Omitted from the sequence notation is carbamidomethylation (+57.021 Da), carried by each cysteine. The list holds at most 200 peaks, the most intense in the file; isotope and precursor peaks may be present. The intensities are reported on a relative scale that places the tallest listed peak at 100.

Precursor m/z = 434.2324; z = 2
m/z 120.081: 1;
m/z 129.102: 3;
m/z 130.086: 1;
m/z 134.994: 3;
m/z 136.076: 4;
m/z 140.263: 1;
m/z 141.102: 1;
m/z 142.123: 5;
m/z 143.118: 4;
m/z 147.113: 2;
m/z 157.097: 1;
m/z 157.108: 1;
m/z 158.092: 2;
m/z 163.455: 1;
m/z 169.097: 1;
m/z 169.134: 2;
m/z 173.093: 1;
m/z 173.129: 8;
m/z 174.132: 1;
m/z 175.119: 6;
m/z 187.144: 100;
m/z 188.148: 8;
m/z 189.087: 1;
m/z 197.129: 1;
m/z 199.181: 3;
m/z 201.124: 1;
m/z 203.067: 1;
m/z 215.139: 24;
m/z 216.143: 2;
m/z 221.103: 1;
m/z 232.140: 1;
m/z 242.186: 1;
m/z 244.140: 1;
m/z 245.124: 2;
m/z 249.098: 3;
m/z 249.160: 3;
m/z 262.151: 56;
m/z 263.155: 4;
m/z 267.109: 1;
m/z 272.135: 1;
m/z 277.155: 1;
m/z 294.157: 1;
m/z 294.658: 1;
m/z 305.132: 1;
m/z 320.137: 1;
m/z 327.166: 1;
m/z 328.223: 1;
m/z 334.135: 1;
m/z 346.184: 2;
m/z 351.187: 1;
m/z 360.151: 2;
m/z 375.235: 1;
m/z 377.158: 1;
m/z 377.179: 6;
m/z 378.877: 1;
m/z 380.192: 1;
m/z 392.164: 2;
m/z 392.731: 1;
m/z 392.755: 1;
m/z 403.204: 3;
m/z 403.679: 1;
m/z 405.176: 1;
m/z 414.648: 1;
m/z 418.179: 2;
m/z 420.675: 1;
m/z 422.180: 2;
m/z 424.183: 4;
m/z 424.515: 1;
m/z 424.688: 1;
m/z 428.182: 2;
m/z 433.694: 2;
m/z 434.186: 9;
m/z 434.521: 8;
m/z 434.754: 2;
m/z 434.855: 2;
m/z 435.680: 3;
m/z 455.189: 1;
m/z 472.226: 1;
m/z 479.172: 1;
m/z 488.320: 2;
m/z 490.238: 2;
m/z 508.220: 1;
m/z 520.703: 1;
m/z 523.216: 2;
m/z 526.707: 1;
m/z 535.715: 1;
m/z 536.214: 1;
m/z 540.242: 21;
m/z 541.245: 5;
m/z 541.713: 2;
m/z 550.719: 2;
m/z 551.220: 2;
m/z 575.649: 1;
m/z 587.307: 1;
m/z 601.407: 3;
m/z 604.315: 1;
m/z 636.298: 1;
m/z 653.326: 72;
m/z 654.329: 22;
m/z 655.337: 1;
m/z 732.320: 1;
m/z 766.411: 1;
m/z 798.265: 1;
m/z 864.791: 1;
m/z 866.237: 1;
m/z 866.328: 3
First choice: TLYIN[Deamidated]SR (confidence 0.60); else TLIYN[Deamidated]SR (confidence 0.35)
The peaks leave doubt about the order of one residue pair.
Labelled peaks (first sequence): y(1) = 175.119; y(2) = 262.151; y(3) = 377.179; y(5) = 653.326; y(5)^2 = 327.166; y(6) = 766.411; b(2) = 215.139; y(1)-H2O = 157.108; y(1)-NH3 = 158.092; y(2)-H2O = 244.140; y(2)-NH3 = 245.124; y(3)-NH3 = 360.151; y(5)-NH3 = 636.298; b(2)-H2O = 197.129; a(2) = 187.144; internal N[Deamidated]S = 203.067; internal LY-CO = 249.160; internal LY = 277.155; imm. Y = 136.076; a(2)+i = 188.148; b(2)+i = 216.143; y(2)+i = 263.155; y(5)+i = 654.329; y(5)+2i = 655.337

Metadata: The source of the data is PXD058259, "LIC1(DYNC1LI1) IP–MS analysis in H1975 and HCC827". The analysed material came from Homo sapiens. Conditions of this sample: strain: NCI-H1975; material: cell lysate immunoprecipitate; extract: anti-V5 immunoprecipitation, in-gel digest. The digesting enzyme was trypsin. Precursors were fragmented using HCD.